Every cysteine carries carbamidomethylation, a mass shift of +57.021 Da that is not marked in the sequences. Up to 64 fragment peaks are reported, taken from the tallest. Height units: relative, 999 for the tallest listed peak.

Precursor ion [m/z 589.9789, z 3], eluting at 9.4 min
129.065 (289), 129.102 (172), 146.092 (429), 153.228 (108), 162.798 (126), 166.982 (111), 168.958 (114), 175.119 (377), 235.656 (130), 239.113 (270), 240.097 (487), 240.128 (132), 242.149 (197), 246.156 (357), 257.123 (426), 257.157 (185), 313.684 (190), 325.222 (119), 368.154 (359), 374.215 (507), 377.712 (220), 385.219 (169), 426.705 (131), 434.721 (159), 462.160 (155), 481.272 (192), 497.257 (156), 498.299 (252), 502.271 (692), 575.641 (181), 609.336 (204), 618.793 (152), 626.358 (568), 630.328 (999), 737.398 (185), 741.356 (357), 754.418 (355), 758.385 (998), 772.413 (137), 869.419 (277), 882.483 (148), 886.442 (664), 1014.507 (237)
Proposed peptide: KQQLQQQQQQQQAR [99%]
Elemental formula: C71H122N28O25
Calculated mass: 1766.9136 Da
Share of listed intensity explained: 70%
Bond coverage: 12 of 13
Measured neutral mass: 1766.915 Da
Assignments:
129.065 289 n/a
129.102 172 n/a
146.092 429 n/a
153.228 108 n/a
162.798 126 n/a
166.982 111 n/a
168.958 114 n/a
175.119 377 y1
235.656 130 n/a
239.113 270 n/a
240.097 487 n/a
240.128 132 n/a
242.149 197 QL internal
246.156 357 y2
257.123 426 QQ internal
257.157 185 b2
313.684 190 b5²⁺
325.222 119 n/a
368.154 359 n/a
374.215 507 y3
377.712 220 b6²⁺
385.219 169 b3
426.705 131 n/a
434.721 159 n/a
462.160 155 n/a
481.272 192 b4-NH3
497.257 156 b8-NH3²⁺
498.299 252 b4
502.271 692 y4
575.641 181 n/a
609.336 204 b5-NH3
618.793 152 n/a
626.358 568 b5
630.328 999 y5
737.398 185 b6-NH3
741.356 357 y6-NH3
754.418 355 b6
758.385 998 y6
772.413 137 n/a
869.419 277 y7-NH3
882.483 148 b7
886.442 664 y7
1014.507 237 y8

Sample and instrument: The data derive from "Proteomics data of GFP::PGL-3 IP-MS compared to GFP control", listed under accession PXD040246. organism=Caenorhabditis elegans. Sample details: material: embryos; treatment: heat stress (26 °C); extract: GFP-Trap immunoprecipitation. The digestion used trypsin. Which instrument and fragmentation? Orbitrap Exploris 480 and HCD.